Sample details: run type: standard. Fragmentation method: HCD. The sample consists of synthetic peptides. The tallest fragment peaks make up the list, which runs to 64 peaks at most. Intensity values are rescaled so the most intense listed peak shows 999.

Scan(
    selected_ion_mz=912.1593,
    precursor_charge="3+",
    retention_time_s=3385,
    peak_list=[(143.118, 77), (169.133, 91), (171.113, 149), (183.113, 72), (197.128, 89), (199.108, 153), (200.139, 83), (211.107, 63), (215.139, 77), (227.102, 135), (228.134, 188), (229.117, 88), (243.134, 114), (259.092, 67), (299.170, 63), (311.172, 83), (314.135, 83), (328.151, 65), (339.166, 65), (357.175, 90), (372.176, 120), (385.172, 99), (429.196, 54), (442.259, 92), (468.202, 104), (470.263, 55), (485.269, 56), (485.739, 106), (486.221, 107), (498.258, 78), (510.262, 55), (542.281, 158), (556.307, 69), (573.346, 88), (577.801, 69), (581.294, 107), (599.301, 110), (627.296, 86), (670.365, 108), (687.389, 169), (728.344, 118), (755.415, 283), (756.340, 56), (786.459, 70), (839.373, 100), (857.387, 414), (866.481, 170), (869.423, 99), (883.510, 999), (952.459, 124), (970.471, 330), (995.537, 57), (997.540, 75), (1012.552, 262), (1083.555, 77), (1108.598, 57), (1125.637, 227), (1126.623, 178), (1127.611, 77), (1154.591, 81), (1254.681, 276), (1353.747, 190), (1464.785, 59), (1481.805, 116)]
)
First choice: TPESALEELLAVQVELEPVNAQARK
P(correct): 95%
Theoretical neutral mass: 2733.4549 Da
Matched intensity: 79%
Bond coverage: 18 of 24
Fragment annotation:
169.133 int. PV-CO
171.113 a2
197.128 int. PV
199.108 b2
200.139 int. VQ-CO
211.107 int. VE-H2O
215.139 int. LE-CO
227.102 int. PE
228.134 int. VQ
229.117 int. VE
243.134 int. LE
259.092 int. EE
299.170 int. AVQ
311.172 int. PVN
314.135 int. PES
328.151 b3
339.166 int. QVE-H2O
357.175 int. QVE
372.176 int. LEE
385.172 int. PESA
442.259 y8++
470.263 int. QVEL
486.221 b5
498.258 int. PESAL
573.346 y5
581.294 b6-H2O
599.301 b6
627.296 int. PESALE
670.365 y6-NH3
687.389 y6
728.344 b7
786.459 y7
839.373 b8-H2O
857.387 b8
866.481 y8-NH3
883.510 y8
952.459 b9-H2O
970.471 b9
1012.552 y9
1083.555 b10
1125.637 y10
1154.591 b11
1254.681 y11
1353.747 y12
1464.785 y13-NH3
1481.805 y13